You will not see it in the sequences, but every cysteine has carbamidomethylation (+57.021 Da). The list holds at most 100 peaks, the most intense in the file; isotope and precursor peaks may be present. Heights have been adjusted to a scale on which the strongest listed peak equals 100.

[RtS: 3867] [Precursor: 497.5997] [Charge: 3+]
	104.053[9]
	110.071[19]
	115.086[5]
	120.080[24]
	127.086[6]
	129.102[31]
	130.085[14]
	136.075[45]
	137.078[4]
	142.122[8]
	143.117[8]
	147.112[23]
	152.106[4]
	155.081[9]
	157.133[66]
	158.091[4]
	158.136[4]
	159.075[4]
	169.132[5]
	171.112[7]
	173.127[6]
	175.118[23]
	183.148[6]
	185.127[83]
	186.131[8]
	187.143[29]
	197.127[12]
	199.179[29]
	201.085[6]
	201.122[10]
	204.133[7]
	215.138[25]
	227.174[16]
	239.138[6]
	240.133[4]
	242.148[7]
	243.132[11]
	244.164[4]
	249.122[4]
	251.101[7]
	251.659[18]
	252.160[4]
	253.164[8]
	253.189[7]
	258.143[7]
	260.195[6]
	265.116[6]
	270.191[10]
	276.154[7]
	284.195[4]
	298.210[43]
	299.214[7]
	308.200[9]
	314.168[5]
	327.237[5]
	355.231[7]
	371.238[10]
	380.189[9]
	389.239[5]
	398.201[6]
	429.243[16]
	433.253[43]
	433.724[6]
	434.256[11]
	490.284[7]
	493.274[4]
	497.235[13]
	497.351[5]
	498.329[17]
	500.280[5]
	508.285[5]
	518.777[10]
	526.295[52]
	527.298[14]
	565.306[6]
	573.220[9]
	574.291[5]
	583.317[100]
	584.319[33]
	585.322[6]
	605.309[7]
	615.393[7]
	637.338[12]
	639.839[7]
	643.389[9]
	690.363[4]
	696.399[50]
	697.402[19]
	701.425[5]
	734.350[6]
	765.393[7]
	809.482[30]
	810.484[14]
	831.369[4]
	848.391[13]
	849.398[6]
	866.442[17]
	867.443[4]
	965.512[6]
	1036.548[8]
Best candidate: LRYPINEDTLEK, probability 99%
PTMs: none; Formula: C66H107N17O22; Error: -0.3 ppm; Explained intensity: 20%; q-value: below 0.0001; Protein match: 1-phosphatidylinositol 4,5-bisphosphate phosphodiesterase gamma (PLCG1, A0A671WFK0); Species: Sparus aurata
Interpreted peaks: y1 (147.11) | y2 (276.15) | y3 (389.24) | y4 (490.28) | y5 (605.31) | y6 (734.35) | y7 (848.39) | b2 (270.19) | b3 (433.25) | b5 (643.39) | y1-18 (129.10) | y1-17 (130.09) | y2-18 (258.14) | y7-17 (831.37) | b2-17 (253.16) | b2-17^2+ (127.09) | a5 (615.39) | immonium Y (136.08) | immonium Y 13C (137.08) | b3 13C (434.26) | y7 13C (849.40)
Likely co-fragmented peptide: AILLGPPGAGK, 2+, precursor 497.31. Ions: b2 (185.13) | y2 (204.13) | b3 (298.21) | y5 (429.24) | y6 (526.30) | y7 (583.32) | y8 (696.40) | y9 (809.48)

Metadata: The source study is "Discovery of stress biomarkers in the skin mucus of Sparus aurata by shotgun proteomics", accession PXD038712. Species: Sparus aurata. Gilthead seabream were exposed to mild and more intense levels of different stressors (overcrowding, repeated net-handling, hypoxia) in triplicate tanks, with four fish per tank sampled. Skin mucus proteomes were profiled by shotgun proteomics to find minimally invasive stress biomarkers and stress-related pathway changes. Sample conditions: material: skin mucus; treatment: hypoxia. Digestion protease: trypsin. Recorded on Q Exactive.